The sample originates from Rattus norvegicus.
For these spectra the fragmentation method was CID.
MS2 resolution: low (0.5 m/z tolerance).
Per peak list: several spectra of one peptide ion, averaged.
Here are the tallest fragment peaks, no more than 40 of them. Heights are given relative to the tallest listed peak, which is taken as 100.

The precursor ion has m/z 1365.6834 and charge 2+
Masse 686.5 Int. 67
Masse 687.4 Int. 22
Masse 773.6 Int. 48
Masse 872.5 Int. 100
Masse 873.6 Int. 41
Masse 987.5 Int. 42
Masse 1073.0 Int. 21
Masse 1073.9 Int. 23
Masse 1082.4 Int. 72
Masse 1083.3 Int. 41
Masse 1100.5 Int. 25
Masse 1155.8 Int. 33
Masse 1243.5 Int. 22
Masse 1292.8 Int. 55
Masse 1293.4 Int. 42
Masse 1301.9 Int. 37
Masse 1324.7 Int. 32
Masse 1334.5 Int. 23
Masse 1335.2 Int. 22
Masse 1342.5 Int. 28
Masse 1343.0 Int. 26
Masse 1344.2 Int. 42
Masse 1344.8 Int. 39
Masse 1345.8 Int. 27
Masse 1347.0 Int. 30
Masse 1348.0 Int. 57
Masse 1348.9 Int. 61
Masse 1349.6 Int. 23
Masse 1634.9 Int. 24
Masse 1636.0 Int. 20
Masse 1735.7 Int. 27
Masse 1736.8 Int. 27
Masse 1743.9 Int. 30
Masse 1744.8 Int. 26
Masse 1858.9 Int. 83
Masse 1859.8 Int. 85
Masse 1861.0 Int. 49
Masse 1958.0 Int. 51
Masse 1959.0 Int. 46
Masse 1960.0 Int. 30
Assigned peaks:
- 686.5: y7
- 773.6: y8
- 872.5: y9
- 987.5: y10
- 1100.5: y11
- 1324.7: y13
- 1634.9: y15
- 1735.7: y16
- 1082.4: y20²⁺
- 1155.8: y21²⁺
- 1743.9: b15
- 1858.9: b16
- 1958.0: b17
- 1292.8: b24²⁺
- 1073.0: y20-H2O²⁺
- 687.4: y7 isotope
- 873.6: y9 isotope
- 1636.0: y15 isotope
- 1736.8: y16 isotope
- 1744.8: b15 isotope
- 1859.8: b16 isotope
- 1959.0: b17 isotope
Possible identities:
  MFAAFPTTKTYFSHIDVSPGSAQVK [near certain]
Modified residues: none
Matched intensity: 61%
Bond coverage: 11 of 24